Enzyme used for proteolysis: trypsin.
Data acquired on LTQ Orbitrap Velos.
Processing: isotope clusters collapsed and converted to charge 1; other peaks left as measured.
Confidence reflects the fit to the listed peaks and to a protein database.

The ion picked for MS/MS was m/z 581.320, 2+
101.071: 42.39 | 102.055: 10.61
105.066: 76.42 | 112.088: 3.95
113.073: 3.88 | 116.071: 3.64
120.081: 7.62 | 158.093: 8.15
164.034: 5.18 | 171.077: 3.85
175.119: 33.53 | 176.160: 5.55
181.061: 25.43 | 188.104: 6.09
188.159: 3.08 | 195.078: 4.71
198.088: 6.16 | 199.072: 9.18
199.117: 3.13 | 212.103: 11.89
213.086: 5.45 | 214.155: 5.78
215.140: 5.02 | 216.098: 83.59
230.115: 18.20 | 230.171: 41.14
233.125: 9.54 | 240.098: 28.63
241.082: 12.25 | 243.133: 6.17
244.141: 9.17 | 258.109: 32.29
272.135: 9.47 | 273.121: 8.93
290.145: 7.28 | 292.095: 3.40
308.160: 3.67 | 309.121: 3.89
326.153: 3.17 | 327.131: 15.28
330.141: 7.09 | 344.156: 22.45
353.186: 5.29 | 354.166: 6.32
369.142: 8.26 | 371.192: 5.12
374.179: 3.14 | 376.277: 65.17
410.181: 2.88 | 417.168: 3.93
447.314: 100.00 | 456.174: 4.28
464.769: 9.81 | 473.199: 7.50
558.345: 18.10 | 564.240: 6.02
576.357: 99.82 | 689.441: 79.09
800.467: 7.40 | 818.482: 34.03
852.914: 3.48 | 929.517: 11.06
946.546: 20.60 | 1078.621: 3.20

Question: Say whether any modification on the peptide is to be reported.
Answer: Yes. Modification list: a TMT 6/10/11-plex tag on K8.

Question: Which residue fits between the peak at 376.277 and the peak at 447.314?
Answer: Delta = 71.037; match: alanine (A) (residue mass 71.037).

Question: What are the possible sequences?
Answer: SQQELEAK[TMT6plex], secure, 99%

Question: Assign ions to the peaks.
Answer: 376.28 y1 | 447.31 y2 | 576.36 y3 | 689.44 y4 | 818.48 y5 | 946.55 y6 | 216.10 b2 | 344.16 b3 | 473.20 b4 | 558.35 y3-H2O | 800.47 y5-H2O | 929.52 y6-NH3 | 464.77 y6-H2O^2+ | 198.09 b2-H2O | 199.07 b2-NH3 | 327.13 b3-NH3 | 456.17 b4-NH3 | 188.10 a2 | 215.14 int. EL-CO | 230.12 int. QE-CO | 240.10 int. QE-H2O | 243.13 int. EL | 258.11 int. QE | 371.19 int. QEL | 101.07 Q immonium | 102.06 E immonium | 230.17 whole tag

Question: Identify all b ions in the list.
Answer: b2, b3 and b4.

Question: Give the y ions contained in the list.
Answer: y1, y2, y3, y4, y5 and y6.

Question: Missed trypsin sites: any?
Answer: None were missed.